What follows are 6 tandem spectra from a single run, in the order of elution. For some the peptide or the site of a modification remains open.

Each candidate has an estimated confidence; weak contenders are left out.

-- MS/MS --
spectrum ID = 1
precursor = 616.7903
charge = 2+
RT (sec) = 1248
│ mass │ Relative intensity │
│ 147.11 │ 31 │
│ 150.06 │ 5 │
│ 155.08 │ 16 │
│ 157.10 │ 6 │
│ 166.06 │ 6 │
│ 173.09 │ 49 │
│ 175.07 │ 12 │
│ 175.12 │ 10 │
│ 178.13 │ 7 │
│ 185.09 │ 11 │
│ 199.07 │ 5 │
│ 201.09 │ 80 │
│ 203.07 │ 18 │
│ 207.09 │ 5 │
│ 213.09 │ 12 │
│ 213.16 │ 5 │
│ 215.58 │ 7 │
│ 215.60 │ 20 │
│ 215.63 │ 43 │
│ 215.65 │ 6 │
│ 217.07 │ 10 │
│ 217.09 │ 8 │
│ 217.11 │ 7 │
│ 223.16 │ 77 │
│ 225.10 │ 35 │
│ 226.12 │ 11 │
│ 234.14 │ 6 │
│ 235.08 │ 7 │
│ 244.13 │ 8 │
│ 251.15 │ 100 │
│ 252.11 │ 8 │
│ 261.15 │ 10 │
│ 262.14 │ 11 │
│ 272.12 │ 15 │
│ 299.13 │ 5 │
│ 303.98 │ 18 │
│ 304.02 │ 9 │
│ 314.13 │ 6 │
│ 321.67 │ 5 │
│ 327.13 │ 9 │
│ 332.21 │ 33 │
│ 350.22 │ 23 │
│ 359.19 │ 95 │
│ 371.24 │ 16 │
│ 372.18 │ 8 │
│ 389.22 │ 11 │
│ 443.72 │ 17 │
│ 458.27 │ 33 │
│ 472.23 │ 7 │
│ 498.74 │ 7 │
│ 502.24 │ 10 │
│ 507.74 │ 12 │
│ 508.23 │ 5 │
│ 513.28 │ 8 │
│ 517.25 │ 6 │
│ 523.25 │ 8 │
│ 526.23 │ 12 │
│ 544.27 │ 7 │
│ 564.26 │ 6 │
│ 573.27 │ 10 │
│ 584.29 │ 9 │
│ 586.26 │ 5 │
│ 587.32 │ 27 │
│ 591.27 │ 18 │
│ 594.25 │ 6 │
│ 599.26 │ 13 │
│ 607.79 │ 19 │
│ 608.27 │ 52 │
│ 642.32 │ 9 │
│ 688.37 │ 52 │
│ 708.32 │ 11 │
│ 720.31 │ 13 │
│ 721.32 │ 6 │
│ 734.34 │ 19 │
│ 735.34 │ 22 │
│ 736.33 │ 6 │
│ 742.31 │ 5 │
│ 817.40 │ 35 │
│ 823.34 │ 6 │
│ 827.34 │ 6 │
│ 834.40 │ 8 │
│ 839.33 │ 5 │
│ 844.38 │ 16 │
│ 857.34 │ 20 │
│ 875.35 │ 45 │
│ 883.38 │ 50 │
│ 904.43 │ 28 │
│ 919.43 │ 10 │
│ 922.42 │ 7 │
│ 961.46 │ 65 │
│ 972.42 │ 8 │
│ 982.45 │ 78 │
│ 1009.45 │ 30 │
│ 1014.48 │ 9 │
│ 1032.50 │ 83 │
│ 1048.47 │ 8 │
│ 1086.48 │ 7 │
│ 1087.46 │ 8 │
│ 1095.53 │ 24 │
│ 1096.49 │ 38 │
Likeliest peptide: AEAGSETESPVR [99%]
Explained intensity: 32%
Source protein: Peptidyl-prolyl cis-trans isomerase FKBP11 (FKBP11, Q2YDL5)
Observed mass: 1231.566 Da
Specificity: one end was not made by the enzyme
Peak labels:
1032.50 → y10
201.09 → b2
961.46 → y9
608.27 → precursor-NH3 2+
688.37 → y6
173.09 → a2
817.40 → y7
458.27 → y4
904.43 → y8
587.32 → y5
607.79 → precursor-H2O 2+
443.72 → y8-H2O 2+
371.24 → y3
272.12 → b3
507.74 → y10-H2O 2+
175.12 → y1
1014.48 → y10-H2O
244.13 → a3
472.23 → y9-H2O 2+
314.13 → int. ESP

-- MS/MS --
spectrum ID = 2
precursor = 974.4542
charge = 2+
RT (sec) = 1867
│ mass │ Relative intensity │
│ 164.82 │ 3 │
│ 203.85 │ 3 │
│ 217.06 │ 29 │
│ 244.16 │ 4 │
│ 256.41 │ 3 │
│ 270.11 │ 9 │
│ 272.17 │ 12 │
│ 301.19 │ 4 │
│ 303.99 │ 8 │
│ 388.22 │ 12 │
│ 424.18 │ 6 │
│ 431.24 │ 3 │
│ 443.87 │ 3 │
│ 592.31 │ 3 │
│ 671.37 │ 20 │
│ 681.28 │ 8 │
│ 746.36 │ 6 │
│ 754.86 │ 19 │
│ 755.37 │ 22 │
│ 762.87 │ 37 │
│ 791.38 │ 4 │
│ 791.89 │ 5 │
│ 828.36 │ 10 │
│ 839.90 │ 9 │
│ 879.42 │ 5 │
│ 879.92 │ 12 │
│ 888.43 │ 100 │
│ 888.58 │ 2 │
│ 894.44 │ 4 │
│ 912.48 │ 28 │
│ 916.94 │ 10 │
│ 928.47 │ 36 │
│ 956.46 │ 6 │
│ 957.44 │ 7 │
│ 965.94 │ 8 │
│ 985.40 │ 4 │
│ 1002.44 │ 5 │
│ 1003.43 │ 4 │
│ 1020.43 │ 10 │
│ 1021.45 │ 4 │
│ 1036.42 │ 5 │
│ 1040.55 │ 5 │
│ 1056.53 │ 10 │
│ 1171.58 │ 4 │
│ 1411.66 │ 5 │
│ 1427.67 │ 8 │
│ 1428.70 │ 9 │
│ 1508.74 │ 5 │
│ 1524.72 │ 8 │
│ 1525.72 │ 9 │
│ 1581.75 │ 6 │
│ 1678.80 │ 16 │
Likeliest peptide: DGPPGPP[+15.9949]GSNGAP[+15.9949]GSP[+15.9949]GISGPK [70%]
Observed mass: 1946.894 Da
Peak labels:
888.43 → y20 2+
762.87 → y17 2+
928.47 → y10
671.37 → y7
1678.80 → y19
388.22 → y4
879.92 → y20-NH3 2+
916.94 → y21 2+
1020.43 → b12
1056.53 → y12
839.90 → y19 2+
1525.72 → y17 13C
270.11 → b3
1427.67 → y16
965.94 → precursor-NH3 2+
1524.72 → y17
1581.75 → y18
424.18 → b5
879.42 → y20-H2O 2+
1002.44 → b12-H2O
791.89 → y18 2+ 13C
301.19 → y3
1003.43 → b12-NH3
791.38 → y18 2+
244.16 → y2

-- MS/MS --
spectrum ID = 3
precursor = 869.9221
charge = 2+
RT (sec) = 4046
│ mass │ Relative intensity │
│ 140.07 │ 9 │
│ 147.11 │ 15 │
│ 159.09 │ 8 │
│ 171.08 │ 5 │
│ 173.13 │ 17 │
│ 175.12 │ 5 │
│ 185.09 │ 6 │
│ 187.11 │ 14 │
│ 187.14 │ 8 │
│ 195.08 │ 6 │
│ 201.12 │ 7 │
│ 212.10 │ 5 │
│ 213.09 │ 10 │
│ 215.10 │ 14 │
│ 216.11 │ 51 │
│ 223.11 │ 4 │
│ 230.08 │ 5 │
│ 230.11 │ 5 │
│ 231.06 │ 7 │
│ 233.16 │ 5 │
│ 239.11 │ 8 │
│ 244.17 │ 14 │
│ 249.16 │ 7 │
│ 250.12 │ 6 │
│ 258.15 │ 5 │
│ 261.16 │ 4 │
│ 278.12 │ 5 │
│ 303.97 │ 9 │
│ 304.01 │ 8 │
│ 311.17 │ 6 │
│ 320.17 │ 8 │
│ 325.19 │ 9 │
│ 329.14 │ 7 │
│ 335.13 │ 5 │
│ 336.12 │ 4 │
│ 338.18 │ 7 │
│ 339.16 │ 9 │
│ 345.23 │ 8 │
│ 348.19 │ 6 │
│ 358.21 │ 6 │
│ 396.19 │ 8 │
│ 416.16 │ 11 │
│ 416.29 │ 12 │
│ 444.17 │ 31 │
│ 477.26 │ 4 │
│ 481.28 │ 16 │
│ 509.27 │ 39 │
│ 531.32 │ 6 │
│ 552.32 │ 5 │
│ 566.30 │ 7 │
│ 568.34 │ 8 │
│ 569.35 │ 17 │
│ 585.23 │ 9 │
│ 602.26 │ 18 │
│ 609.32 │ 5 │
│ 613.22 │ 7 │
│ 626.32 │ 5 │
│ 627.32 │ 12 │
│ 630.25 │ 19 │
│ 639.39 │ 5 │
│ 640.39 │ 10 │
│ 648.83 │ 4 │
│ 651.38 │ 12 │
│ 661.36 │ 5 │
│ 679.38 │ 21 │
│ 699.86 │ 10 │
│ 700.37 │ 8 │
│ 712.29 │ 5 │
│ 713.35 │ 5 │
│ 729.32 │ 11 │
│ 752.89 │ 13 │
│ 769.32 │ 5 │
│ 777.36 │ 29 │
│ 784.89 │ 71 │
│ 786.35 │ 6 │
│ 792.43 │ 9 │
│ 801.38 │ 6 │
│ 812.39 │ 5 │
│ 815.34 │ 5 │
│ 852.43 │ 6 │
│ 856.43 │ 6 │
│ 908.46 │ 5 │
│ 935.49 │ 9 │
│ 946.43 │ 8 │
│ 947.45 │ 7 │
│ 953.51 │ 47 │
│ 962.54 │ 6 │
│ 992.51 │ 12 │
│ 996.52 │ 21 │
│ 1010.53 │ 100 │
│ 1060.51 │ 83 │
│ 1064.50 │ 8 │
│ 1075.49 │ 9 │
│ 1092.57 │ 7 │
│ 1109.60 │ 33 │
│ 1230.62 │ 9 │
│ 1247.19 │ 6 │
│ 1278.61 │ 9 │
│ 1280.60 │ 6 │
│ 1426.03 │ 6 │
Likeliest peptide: DVNDWVGPPNNN[+0.9840]GVIK [95%]
Explained intensity: 31%
Observed mass: 1737.830 Da
Peak labels:
1010.53 → y10
953.51 → y9
1109.60 → y11
444.17 → b4
630.25 → b5
602.26 → a5
147.11 → y1
215.10 → b2
187.11 → a2
416.29 → y4
729.32 → b6
416.16 → int. NDW
159.09 → immonium W
613.22 → b5-NH3
1092.57 → y11-NH3
329.14 → b3
531.32 → y5
786.35 → b7
769.32 → b7-NH3
712.29 → b6-NH3
477.26 → y9 2+

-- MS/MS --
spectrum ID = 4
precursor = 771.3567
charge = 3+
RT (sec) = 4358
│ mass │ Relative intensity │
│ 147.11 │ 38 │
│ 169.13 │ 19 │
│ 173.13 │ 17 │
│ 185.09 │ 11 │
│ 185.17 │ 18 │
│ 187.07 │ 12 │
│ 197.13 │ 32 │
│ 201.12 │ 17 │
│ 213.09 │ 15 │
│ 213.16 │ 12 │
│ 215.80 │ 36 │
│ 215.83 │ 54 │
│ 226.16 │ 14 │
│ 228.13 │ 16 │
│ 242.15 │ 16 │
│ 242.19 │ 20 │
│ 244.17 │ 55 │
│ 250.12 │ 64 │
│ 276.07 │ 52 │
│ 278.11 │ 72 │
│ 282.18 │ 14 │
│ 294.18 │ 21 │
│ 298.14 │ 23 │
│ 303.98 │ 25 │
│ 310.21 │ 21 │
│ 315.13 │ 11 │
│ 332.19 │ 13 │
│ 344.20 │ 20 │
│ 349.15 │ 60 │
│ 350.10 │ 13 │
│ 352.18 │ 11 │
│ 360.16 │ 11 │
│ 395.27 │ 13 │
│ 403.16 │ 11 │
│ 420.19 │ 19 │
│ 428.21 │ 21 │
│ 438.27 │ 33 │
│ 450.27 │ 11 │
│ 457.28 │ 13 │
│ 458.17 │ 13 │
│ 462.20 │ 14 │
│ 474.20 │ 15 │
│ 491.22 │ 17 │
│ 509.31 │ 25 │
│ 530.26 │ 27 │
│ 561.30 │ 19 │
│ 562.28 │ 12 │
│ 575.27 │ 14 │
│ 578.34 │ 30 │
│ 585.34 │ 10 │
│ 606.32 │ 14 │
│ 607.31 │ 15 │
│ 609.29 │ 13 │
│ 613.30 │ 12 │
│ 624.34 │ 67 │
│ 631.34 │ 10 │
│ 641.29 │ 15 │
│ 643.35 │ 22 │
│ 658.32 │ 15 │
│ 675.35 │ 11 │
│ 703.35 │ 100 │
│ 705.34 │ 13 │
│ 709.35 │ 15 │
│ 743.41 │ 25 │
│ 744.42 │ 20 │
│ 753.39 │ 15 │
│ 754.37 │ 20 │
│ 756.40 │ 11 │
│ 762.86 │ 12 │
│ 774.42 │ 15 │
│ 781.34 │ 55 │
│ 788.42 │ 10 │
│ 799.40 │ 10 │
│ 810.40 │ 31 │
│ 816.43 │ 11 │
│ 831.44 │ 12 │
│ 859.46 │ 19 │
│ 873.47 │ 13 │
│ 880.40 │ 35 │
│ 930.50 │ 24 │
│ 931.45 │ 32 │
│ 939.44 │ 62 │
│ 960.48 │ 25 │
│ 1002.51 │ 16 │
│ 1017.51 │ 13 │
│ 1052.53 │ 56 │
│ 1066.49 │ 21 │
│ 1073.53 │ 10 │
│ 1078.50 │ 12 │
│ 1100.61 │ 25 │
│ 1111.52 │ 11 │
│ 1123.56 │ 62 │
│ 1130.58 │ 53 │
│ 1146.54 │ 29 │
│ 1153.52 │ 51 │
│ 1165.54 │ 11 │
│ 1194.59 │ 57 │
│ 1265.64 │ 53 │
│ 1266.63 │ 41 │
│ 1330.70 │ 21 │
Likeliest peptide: ELRFEVGEGESM[+15.9949]DLPC[+57.0215]GLEK isolated at M+1 [90%]
Explained intensity: 14%
Source protein: Peptidyl-prolyl cis-trans isomerase FKBP4 (FKBP4, Q9TRY0)
Observed mass: 2311.048 Da (M+1 peak)
Peak labels:
703.35 → y6
147.11 → y1
931.45 → y8
1146.54 → b10
960.48 → b8
774.42 → b6
658.32 → b5-NH3
1017.51 → b9
831.44 → b7
1078.50 → y9
1165.54 → y10
756.40 → b6-H2O
352.18 → y6 2+
816.43 → y7
675.35 → b5
799.40 → y7-NH3

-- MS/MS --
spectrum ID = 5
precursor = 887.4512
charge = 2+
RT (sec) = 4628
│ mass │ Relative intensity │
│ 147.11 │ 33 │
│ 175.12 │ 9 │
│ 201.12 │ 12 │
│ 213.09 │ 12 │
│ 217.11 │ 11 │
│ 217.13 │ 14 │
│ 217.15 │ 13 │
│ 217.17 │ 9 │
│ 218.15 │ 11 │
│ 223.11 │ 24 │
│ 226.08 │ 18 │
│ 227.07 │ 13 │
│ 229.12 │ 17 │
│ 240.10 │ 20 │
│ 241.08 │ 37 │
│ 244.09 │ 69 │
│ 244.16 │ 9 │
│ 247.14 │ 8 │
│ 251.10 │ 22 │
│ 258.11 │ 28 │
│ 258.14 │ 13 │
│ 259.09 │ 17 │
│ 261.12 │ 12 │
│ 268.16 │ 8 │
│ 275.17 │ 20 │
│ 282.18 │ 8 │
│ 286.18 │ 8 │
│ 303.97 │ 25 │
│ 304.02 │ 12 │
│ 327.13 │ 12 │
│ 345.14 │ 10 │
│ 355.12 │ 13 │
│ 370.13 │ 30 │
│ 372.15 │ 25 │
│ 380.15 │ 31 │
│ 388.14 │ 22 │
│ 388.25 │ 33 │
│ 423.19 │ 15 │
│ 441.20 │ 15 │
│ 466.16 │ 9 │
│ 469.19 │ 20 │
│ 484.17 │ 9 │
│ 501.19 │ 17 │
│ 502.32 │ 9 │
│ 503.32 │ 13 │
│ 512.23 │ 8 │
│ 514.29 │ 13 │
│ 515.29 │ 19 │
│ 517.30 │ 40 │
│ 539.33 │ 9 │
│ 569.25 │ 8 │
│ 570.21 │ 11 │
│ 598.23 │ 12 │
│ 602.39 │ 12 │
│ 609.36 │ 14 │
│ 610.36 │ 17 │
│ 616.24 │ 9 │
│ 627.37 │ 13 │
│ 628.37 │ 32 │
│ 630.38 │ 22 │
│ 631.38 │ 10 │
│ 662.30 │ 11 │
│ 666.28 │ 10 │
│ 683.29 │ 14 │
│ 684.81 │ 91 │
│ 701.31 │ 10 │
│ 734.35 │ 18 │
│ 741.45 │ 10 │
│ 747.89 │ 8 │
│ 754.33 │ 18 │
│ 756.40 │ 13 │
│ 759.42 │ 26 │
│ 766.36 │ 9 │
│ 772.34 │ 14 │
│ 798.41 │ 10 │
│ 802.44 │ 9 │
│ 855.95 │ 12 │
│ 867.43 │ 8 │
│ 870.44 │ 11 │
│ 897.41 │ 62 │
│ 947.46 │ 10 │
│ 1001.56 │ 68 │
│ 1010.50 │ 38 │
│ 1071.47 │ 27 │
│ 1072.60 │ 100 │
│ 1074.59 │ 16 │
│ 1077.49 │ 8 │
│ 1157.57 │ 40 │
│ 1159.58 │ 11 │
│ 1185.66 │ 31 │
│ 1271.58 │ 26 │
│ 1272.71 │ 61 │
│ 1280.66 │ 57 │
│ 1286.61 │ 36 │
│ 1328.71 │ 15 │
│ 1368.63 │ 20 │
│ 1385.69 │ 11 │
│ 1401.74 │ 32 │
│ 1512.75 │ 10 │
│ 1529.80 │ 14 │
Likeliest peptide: DQQESLALEELELQK isolated at M+1 [99%]
Explained intensity: 40%
Source protein: Golgin A4 (GOLGA4, A0A3Q1N365)
Observed mass: 1772.888 Da (M+1 peak)
Peak labels:
1072.60 → y9
244.09 → b2
1001.56 → y8
1272.71 → y11
517.30 → y4
147.11 → y1
388.25 → y3
1401.74 → y12
1185.66 → y10
759.42 → y6
372.15 → b3
630.38 → y5
1368.63 → b12-NH3
275.17 → y2
754.33 → b7-H2O
226.08 → b2-H2O
501.19 → b4
1529.80 → y13
772.34 → b7
683.29 → b6-H2O
227.07 → b2-NH3
258.14 → y2-NH3
756.40 → y13-H2O 2+
355.12 → b3-NH3
327.13 → int. QES-H2O
870.44 → y7-H2O
570.21 → b5-H2O
345.14 → int. QES
1512.75 → y13-NH3
701.31 → b6
484.17 → b4-NH3
867.43 → b8-H2O

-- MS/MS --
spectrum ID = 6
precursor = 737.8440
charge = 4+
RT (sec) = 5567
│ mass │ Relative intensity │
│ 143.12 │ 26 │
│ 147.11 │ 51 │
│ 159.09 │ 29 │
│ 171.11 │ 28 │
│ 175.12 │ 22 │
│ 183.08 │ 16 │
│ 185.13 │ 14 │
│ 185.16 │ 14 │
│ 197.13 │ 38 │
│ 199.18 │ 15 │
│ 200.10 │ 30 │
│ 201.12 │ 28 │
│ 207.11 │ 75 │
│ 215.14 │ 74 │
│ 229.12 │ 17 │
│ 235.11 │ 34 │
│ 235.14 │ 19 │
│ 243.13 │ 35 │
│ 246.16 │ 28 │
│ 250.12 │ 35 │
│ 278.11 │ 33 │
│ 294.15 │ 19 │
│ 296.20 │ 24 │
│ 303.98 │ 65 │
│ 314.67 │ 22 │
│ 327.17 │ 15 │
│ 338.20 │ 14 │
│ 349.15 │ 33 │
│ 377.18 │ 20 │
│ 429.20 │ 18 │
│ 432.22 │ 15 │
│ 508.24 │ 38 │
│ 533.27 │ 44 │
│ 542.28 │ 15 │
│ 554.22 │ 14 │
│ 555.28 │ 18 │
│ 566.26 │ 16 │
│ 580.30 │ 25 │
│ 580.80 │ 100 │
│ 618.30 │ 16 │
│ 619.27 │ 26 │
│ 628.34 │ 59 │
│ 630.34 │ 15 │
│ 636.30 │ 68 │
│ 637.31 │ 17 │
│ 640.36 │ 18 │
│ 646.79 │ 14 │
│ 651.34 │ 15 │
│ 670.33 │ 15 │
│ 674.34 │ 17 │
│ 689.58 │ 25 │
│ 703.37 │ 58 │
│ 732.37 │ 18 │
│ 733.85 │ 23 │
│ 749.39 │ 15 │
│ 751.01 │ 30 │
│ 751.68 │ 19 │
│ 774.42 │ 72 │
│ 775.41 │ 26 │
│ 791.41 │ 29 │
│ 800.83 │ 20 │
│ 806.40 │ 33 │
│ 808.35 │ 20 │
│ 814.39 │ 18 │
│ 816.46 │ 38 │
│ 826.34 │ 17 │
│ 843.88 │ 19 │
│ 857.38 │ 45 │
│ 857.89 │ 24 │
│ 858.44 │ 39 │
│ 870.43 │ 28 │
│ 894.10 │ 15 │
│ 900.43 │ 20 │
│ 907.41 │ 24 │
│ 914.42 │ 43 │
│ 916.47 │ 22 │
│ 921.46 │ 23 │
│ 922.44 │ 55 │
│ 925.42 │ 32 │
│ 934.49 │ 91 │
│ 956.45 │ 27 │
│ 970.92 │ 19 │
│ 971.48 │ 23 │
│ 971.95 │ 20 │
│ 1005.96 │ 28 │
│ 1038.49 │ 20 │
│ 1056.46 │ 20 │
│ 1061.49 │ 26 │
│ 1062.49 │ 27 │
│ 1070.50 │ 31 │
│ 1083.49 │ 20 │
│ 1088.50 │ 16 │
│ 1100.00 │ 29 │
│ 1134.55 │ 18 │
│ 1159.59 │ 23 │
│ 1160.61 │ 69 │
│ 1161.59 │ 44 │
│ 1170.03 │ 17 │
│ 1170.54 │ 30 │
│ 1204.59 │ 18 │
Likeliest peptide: WTHEQGSVMMFEHLINSNGLQDVM[+15.9949]K isolated at M+1 [85%]
Explained intensity: 21%
Source protein: Deoxynucleoside triphosphate triphosphohydrolase SAMHD1 (SAMHD1, Q0VCA5)
Observed mass: 2947.347 Da (M+1 peak)
Peak labels:
636.30 → y5
147.11 → y1
857.38 → b14 2+
508.24 → y4
806.40 → y7
925.42 → b8
159.09 → immonium W
1100.00 → b19 2+
1005.96 → b17-NH3 2+
1062.49 → b18-H2O 2+
619.27 → y5-NH3
1061.49 → y18 2+
907.41 → b8-H2O
800.83 → b13 2+
1056.46 → b9
808.35 → b7-H2O
294.15 → y2
732.37 → y6-NH3
826.34 → b7
674.34 → y12 2+
618.30 → y5-H2O
749.39 → y6

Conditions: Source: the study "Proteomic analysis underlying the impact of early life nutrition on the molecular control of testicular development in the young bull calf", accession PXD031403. Sample organism: Bos taurus. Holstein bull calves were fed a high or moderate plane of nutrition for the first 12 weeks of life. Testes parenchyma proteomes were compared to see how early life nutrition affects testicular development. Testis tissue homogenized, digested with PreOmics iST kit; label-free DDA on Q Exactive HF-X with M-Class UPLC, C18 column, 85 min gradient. The sample: material: testes parenchyma. Proteins were proteolysed with trypsin. These are HCD spectra.